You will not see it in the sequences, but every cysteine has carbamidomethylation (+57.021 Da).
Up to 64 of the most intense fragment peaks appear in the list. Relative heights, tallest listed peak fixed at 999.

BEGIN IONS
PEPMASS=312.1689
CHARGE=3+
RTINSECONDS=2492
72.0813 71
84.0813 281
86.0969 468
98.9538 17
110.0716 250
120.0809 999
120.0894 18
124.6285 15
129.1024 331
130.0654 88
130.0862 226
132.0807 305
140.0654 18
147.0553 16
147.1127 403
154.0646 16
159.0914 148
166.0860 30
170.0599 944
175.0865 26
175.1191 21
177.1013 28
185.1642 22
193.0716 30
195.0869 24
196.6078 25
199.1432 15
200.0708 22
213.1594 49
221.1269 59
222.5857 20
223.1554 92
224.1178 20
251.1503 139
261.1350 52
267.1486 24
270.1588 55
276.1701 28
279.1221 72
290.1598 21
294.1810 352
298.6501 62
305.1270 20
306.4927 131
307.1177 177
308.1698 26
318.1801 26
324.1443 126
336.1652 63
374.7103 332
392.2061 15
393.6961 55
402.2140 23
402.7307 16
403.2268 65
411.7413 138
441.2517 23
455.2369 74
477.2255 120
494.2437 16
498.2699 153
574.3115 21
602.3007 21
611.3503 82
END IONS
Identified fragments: 84.0813 = Imm-K-NH3, 86.0969 = Imm-L/I, 110.0716 = Imm-H, 120.0809 = Imm-F, 129.1024 = y(1)-H2O, 130.0862 = y(1)-NH3, 147.1127 = y(1), 159.0914 = Imm-W, 221.1269 = y(3)^2, 223.1554 = internal HL-CO, 251.1503 = internal HL, 276.1701 = y(2)-H2O, 294.1810 = y(2), 306.4927 = prec-NH3^3, 308.1698 = internal HLG, 318.1801 = internal LGF, 324.1443 = b(2), 374.7103 = y(6)^2, 441.2517 = y(3), 455.2369 = internal HLGF, 494.2437 = b(4), 498.2699 = y(4), 611.3503 = y(5)
Peptide call: WHLGFFK (99%)
Elemental formula: C49H63N11O8
Monoisotopic mass: 933.4861 Da
Explained intensity: 62%
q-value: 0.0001

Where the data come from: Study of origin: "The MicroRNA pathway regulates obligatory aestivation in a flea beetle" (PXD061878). The biological source of the sample is Psylliodes chrysocephalus. Sample conditions: material: whole body, adult females (pool of 4). Protease: trypsin. The measurements used Q Exactive as the mass spectrometer and HCD for fragmentation.